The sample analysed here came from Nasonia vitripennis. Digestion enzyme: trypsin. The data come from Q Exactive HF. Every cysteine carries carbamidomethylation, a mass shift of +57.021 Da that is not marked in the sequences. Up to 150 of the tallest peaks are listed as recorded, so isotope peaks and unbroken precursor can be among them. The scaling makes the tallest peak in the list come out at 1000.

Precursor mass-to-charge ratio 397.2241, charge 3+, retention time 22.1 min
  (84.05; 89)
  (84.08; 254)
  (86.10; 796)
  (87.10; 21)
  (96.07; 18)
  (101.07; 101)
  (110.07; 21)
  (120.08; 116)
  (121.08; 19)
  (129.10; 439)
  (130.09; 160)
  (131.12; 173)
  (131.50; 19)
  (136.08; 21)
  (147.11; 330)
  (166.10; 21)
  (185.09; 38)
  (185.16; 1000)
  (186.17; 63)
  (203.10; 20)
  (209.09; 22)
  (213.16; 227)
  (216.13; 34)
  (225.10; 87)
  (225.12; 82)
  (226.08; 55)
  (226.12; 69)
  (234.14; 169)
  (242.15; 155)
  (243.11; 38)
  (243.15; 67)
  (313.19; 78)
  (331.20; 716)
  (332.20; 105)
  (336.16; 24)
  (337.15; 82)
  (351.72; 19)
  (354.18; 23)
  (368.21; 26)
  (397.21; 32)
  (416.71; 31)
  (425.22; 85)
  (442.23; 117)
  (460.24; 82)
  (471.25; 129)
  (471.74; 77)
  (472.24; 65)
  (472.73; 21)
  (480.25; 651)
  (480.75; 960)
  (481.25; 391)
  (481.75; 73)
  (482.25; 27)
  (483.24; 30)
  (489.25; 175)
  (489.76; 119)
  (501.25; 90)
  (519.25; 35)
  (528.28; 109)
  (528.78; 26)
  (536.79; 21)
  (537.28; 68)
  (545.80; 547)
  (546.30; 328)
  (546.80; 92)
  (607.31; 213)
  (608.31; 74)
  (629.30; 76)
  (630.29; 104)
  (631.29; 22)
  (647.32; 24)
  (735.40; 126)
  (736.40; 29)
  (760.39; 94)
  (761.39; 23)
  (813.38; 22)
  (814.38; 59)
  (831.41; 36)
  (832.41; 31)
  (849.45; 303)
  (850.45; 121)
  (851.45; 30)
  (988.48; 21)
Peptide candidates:
1. VLQNKFEPSK - near certain, 99%
Mods: none; Formula: C54H88N14O16; Theoretical neutral mass: 1188.6503 Da; Precursor error: +0.2 ppm; Cleavages seen: 9 of 9; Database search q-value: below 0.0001; Species: Nasonia vitripennis; Observed mass: 1188.650 Da; Residues the ladder does not order: none
Assigned peaks:
84.05	E-H2O immonium
84.08	K-NH3 immonium
86.10	L/I immonium
87.10	L/I immonium 13C
101.07	Q immonium
120.08	F immonium
121.08	F immonium 13C
129.10	y1-H2O
130.09	y1-NH3
147.11	y1
166.10	y3 2+
185.09	internal PS
185.16	a2
186.17	a2 13C
213.16	b2
216.13	y2-H2O
234.14	y2
242.15	internal LQ
243.11	internal QN
243.15	internal NK
313.19	y3-H2O
331.20	y3
332.20	y3 13C
368.21	y6 2+
416.71	y7-NH3 2+
425.22	y7 2+
442.23	y4-H2O
460.24	y4
480.25	y8-H2O 2+
480.75	y8-NH3 2+
481.25	y8-NH3 2+ 13C
481.75	y8-NH3 2+ 13C2
482.25	y8-NH3 2+ 13C3
489.25	y8 2+
489.76	y8 2+ 13C
519.25	internal NKFE
536.79	y9-H2O 2+
537.28	y9-NH3 2+
545.80	y9 2+
546.30	y9 2+ 13C
546.80	y9 2+ 13C2
607.31	y5
608.31	y5 13C
735.40	y6
736.40	y6 13C
849.45	y7
850.45	y7 13C
851.45	y7 13C2